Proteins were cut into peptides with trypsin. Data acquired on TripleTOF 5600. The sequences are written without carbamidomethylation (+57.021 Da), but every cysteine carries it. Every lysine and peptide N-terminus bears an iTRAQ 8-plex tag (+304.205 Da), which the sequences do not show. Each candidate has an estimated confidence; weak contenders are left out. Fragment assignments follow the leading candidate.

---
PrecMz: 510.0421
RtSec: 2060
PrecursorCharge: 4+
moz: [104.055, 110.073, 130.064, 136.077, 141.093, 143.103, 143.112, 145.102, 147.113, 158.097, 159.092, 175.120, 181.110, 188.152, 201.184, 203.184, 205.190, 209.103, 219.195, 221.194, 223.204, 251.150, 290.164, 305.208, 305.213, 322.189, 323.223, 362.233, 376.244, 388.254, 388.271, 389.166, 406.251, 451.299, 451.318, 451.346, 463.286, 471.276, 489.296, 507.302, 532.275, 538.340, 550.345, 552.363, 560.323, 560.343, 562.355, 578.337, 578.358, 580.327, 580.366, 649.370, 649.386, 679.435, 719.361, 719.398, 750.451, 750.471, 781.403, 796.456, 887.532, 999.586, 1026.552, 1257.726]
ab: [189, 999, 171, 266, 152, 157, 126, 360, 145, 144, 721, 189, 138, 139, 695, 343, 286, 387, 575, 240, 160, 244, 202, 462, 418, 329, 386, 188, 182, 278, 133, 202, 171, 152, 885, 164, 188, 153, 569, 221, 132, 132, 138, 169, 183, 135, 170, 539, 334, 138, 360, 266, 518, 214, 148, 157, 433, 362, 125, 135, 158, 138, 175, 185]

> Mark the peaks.
immonium M	104.055
immonium H	110.073
immonium W	159.092
cleaved tag	305.213
internal-ALH	322.189
internal-AMW	389.166
y1	451.318
b2-H2O	489.296
a3	550.345
b3-H2O	560.343
y2-H2O	562.355
y2	580.366
b4	649.386
y3	679.435
y4	750.471
y5	887.532
y8	1257.726

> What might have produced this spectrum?
TTAAMWALHAVEK [99%]

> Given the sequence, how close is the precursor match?
Against the calculated m/z of 510.0407, the error is +2.7 ppm.

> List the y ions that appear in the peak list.
y1, y2, y3, y4, y5 and y8.

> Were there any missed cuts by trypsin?
It has none.

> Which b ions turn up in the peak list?
b4.